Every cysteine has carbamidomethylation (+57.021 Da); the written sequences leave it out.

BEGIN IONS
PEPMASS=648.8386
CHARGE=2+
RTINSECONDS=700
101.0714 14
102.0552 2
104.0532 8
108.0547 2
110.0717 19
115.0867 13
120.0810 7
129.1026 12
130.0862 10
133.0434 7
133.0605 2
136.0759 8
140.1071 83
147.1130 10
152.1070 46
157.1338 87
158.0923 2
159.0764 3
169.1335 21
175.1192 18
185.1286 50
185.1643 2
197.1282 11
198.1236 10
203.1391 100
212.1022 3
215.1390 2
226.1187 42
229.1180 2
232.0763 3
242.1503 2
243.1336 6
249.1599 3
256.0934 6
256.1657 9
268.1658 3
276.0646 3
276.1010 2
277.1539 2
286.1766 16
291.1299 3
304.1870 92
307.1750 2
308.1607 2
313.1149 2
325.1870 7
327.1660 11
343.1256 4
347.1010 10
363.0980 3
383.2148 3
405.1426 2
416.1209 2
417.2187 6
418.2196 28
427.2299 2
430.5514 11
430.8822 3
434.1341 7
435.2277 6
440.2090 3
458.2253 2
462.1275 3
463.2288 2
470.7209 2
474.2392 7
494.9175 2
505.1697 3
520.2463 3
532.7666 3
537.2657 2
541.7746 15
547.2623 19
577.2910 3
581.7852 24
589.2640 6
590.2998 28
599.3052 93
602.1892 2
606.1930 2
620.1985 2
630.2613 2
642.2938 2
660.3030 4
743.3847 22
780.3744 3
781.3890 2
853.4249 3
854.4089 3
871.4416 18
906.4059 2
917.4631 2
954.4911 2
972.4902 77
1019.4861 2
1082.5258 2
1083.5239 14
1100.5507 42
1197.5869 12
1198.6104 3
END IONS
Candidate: VPQTQK(cr)EGWR
Estimated confidence: almost certain
Modifications: crotonylation on K6
Molecular formula: C58H89N17O17
Calculated mass: 1295.6622 Da
Explained intensity: 35%
Bonds covered: 8 of 9
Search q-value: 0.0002
Precursor neutral mass: 1295.663 Da
Order taken from the database: G8-W9
Labelled peaks: {"175.1192": "y1", "418.2196": "y3", "547.2623": "y4", "743.3847": "y5", "871.4416": "y6", "972.4902": "y7", "1100.5507": "y8", "599.3052": "y9^2+", "197.1282": "b2", "325.1870": "b3", "158.0923": "y1-NH3", "853.4249": "y6-H2O", "854.4089": "y6-NH3", "1083.5239": "y8-NH3", "541.7746": "y8-H2O^2+", "590.2998": "y9-H2O^2+", "307.1750": "b3-H2O", "308.1607": "b3-NH3", "537.2657": "b5-NH3", "169.1335": "a2", "327.1660": "int PQT", "101.0714": "imm. Q", "102.0552": "imm. E"}

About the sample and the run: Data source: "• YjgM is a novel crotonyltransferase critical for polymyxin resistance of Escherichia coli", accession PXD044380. The sample originates from Escherichia coli. Sample conditions: material: whole-cell protein; genotype: wild type; extract: crotonyl-lysine peptide enrichment. Proteins were subjected to digestion with trypsin. Instrument = Q Exactive; fragmentation = HCD.